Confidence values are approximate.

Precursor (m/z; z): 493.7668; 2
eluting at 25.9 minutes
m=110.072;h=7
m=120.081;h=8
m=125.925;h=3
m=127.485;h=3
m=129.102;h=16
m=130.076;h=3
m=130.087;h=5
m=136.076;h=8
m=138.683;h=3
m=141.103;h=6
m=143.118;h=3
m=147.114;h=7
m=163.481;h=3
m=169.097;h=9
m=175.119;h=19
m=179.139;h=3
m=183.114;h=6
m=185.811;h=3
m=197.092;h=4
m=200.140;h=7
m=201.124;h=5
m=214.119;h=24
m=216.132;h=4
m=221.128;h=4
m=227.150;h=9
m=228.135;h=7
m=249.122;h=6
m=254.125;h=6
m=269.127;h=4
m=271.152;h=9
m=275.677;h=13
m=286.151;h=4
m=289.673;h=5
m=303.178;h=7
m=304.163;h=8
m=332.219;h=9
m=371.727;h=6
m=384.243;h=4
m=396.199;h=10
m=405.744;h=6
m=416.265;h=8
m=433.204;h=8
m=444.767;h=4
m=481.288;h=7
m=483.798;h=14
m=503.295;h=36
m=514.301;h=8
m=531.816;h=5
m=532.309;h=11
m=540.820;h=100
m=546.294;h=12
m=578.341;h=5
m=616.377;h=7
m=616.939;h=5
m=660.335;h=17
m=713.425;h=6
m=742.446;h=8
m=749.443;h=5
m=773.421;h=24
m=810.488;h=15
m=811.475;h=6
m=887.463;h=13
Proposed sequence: VNINIEER - near certain, 99%
Calculated monoisotopic mass: 985.5193 Da | Matched intensity: 22% | Backbone bonds with an ion: 7 of 7 | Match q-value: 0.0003 | Protein: Drosophila dodeca-satellite protein 1 (Dp1, Q9U982) | Position in protein: 483-490 | Measured neutral mass: 985.519 Da | Order not fixed by the main ion series: none
Fragment ions: [(175.119, "y1"), (304.163, "y2"), (433.204, "y3"), (546.294, "y4"), (660.335, "y5"), (773.421, "y6"), (887.463, "y7"), (214.119, "b2"), (286.151, "y2-H2O"), (197.092, "b2-NH3")]

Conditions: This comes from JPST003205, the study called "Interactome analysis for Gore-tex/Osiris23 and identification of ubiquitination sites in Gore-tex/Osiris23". The sample is from Drosophila melanogaster. Sample details: strain: Schneider 2 (S2) cells; material: cultured cells; medium: Sf-900II serum-free medium. Protein digestion was performed with trypsin.